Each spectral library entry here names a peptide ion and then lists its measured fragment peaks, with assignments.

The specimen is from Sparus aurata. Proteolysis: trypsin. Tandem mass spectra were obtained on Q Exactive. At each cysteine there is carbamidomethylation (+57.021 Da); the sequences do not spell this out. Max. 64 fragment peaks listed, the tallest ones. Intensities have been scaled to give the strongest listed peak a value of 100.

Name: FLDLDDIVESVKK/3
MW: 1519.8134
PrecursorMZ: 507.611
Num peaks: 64
110.071 11
120.080 100 imm F
129.102 29 y1-H2O
130.086 6 y1-NH3
136.075 8
141.102 4
147.112 11 y1
157.133 2
159.091 2
169.133 4
173.128 10
175.118 4
183.112 5
183.148 6
185.164 3 internal IV-CO
201.122 49 internal LD-CO
211.143 5
213.159 2 internal IV
217.135 2
228.170 3 internal VK
229.117 23 internal LD
233.164 33 a2
246.180 2
257.195 1 y2-H2O
261.158 6 b2
275.124 2
275.206 11 y2
282.893 2
288.201 2
298.138 3 internal VES-H2O
316.148 3 internal VES
324.144 2
344.143 12 internal DLD
358.210 2
374.274 3 y3
376.185 8 b3
397.205 2
407.263 10
420.991 4
456.316 4
459.170 12 internal DLDD
461.305 9 y4
516.779 2 y9++
526.246 2
544.257 2
572.254 4
572.337 4 y5-H2O
573.323 2 y10++
590.348 16 y5
603.383 5
604.292 2 b5
606.238 2
630.835 5 y11++
689.415 21 y6
716.467 3
719.320 6 b6
768.398 3
789.433 2
802.499 6 y7
813.518 3
917.525 6 y8
1032.550 14 y9
1145.630 2 y10
1260.649 2
Confidence in the match: 99%

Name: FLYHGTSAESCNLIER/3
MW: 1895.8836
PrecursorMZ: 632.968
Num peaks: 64
133.042 6 imm C(cam)
136.075 33 imm Y
145.060 4
147.112 7
158.091 5 y1-NH3
159.075 4
172.071 7
173.055 7
175.118 30 y1
185.164 4
190.081 4
201.122 6
214.117 4
215.138 4
227.101 4
230.080 8
233.163 5 a2
248.068 4
249.158 8
261.157 4 b2
287.097 8
288.201 19
290.112 4
291.096 4
299.097 4
304.160 9 y2
326.107 6
327.092 4
335.133 8
344.118 10
347.133 4
374.169 3
416.154 4
417.243 18 y3
444.148 15
461.176 3
462.159 35
470.234 5
472.144 5
479.185 11
488.280 12
489.168 6
490.152 13
507.179 6
530.326 11 y4
531.287 7
559.316 19
575.242 6
600.832 11
624.301 4
644.370 19 y5
646.347 100
721.355 4
759.431 90
788.374 4 b7-H2O
804.399 9 y6
810.907 7
847.426 4
877.414 4 b8
891.430 12 y7
922.492 20
955.442 10
979.515 21
1006.458 6 b9
Confidence in the match: 99%

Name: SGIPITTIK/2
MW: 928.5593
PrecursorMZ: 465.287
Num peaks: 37
69.012 2
69.071 3
70.066 14 imm P
84.081 3 imm K-NH3
86.097 100 imm L/I
87.412 2
92.654 8
103.117 2
114.666 2
129.102 3 y1-H2O
136.076 4
144.324 2
145.061 4 b2
147.113 7 y1
165.390 2
183.149 10 internal IP-CO
211.143 8 internal IP
230.150 2 a3
260.196 4 y2
282.871 2
312.191 4 internal PIT
336.717 16 y6++
351.201 2
358.786 2
361.244 5 y3
383.098 2
395.228 10
413.238 5 internal PITT
441.993 2
462.292 10 y4
504.436 2
508.314 3
575.375 4 y5
672.427 17 y6
679.079 2
738.358 3
785.784 2
Confidence in the match: 99%

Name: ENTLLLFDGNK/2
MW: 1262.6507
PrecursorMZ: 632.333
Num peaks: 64
88.039 9 imm D
101.071 26
102.055 30 a1
104.053 18
110.071 31
113.071 12
120.080 100 imm F
129.065 12
129.102 87 y1-H2O
130.086 31 y1-NH3
131.081 9
133.042 15
136.075 44
143.117 9
147.112 60 y1
155.081 10
159.075 10
159.091 10
159.112 18
169.133 11
171.112 9
171.148 27
173.127 12
175.118 21
181.060 8
185.164 12
187.106 12
187.143 15 internal TL-CO
197.127 14 internal TL-H2O
199.070 9
199.179 12 internal LL-CO
201.122 15
204.133 13
215.138 17 internal TL
216.097 8 a2
221.127 13
226.081 27 b2-H2O
227.174 10 internal LL
242.112 13
243.133 9
244.091 25 b2
260.195 10
261.155 12 y2
281.123 10
283.139 9
299.132 11
309.117 15
318.175 34 y3
327.128 44 b3-H2O
345.137 20 b3
394.206 13
395.189 10
412.216 10
422.201 12
433.201 26 y4
440.211 21 b4-H2O
517.311 15
580.268 40 y5
582.789 9
600.834 21
693.352 46 y6
806.435 43 y7
855.404 13
919.518 14 y8
Confidence in the match: 99%

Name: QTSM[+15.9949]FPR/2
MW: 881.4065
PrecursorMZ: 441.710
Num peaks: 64
70.065 83 imm P
72.081 81
74.060 34 imm T
83.060 9
84.044 56 imm Q-NH3
84.081 58
86.096 100
88.039 13
101.071 36 a1
102.055 24
104.053 34 imm M
110.071 12
112.086 15 imm R-NH3
113.071 8
120.080 11 imm F
127.086 74
129.065 10
129.102 44
130.085 18
136.075 11
140.070 27
141.101 9
143.117 47
145.096 15
147.112 31
154.049 8
159.075 10
159.112 39
167.080 16
171.112 9
173.091 10
175.089 47
175.118 51 y1
184.107 26
185.091 23
187.106 16
195.075 19
203.083 14
212.101 18 b2-H2O
213.086 11 b2-NH3
246.179 10
248.159 9
251.641 9
255.143 17 y2-NH3
272.170 54 y2
295.157 9
391.698 13
392.189 12
400.703 62
401.198 41
419.237 45 y3
423.696 9
425.227 12
429.142 10
432.703 52 prec-H2O++
458.294 14
468.743 45
502.273 9 y4-CH4SO
518.277 17
534.219 8
561.793 80
566.271 9 y4
589.305 35 y5-CH4SO
653.303 20 y5
Confidence in the match: 99%